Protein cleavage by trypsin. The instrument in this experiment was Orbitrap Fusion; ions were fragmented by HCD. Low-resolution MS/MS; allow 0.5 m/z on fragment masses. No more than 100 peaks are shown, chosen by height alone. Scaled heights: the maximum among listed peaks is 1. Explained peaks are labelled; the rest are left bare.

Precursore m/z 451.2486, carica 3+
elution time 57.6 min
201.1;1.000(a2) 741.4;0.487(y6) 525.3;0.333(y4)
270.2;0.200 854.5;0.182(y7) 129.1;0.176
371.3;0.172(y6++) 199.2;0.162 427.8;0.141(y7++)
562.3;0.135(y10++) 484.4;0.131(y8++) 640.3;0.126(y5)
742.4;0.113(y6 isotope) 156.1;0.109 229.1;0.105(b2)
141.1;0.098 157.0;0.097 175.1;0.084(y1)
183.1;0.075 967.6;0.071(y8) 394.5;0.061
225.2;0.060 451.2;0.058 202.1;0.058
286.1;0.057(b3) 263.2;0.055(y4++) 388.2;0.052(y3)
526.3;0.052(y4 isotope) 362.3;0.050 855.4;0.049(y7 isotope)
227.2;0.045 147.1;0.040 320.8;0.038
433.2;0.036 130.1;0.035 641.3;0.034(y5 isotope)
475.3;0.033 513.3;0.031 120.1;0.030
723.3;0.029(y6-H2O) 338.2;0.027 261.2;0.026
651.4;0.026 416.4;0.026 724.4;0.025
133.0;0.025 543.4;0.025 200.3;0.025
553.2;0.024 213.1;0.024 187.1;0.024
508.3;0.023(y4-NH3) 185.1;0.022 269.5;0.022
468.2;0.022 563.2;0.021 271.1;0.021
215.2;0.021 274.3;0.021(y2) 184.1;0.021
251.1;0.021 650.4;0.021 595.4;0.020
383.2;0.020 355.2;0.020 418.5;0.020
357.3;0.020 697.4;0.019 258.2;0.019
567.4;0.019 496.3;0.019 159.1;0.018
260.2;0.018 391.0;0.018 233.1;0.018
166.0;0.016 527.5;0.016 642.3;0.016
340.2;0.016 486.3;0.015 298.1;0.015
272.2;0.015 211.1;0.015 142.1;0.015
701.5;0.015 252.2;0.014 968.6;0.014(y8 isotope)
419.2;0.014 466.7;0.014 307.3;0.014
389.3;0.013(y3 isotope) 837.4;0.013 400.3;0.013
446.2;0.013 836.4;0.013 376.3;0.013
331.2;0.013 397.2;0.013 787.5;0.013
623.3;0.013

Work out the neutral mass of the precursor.
1350.724 Da, obtained as 3 × (m/z − 1.00728).

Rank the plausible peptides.
DIGVLITDHNVR
Estimated confidence: 99%
Other contenders: none found

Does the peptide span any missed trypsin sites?
Zero.

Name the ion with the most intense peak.
The signal at m/z 201.1 corresponds to a2, namely the first 2 residues (DI), charge 1+, minus CO.